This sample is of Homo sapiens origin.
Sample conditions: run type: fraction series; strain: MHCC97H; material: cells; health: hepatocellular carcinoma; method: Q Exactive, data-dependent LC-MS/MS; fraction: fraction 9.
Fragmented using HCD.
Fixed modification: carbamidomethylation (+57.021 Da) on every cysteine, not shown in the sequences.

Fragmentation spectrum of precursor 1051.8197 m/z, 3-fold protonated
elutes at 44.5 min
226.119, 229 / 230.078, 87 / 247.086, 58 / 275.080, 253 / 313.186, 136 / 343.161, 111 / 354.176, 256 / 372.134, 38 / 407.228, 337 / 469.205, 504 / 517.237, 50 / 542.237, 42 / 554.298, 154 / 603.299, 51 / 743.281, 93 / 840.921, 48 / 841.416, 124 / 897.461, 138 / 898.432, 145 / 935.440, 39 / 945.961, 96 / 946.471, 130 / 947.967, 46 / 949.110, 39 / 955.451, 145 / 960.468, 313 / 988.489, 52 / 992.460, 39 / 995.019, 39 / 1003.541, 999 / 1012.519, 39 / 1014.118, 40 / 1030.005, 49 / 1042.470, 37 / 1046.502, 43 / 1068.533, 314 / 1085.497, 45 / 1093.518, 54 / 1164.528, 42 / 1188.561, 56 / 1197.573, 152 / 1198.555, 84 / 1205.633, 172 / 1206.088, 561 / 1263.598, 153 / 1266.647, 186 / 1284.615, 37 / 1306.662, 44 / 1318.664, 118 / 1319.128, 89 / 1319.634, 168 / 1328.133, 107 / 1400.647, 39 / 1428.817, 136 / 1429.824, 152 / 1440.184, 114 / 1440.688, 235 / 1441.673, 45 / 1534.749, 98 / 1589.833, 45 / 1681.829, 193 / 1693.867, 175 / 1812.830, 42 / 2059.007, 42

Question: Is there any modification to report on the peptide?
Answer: No, nothing to report.

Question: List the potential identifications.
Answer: NCPQQDPQQYNVFTDLHGISQEFPYK - 98%

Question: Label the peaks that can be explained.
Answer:
  1206.088 y20^2
  469.205 int PQQD
  407.228 y3
  1068.533 y9
  354.176 int PQQ
  275.080 b2
  1440.688 y24^2+i
  1681.829 y14
  1319.634 y22-17^2+i
  554.298 y4
  1263.598 y21^2
  1197.573 y20-17^2
  898.432 y7
  841.416 y14^2
  1318.664 y11
  1440.184 y24^2
  1534.749 y13
  743.281 b6
  1319.128 y22-17^2
  247.086 a2
  1188.561 y10-17
  1093.518 y18^2
  603.299 y10^2
  517.237 int PQQY
  947.967 y16^2
  372.134 b3

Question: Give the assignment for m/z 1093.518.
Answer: The signal at m/z 1093.518 is annotated y18^2: the last 18 residues (QYNVFTDLHGISQEFPYK), charge 2+.

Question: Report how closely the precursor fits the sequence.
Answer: That is an error of +2.4 ppm, since the calculated m/z is 1051.8172.

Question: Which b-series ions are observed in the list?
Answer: b2, b3 and b6.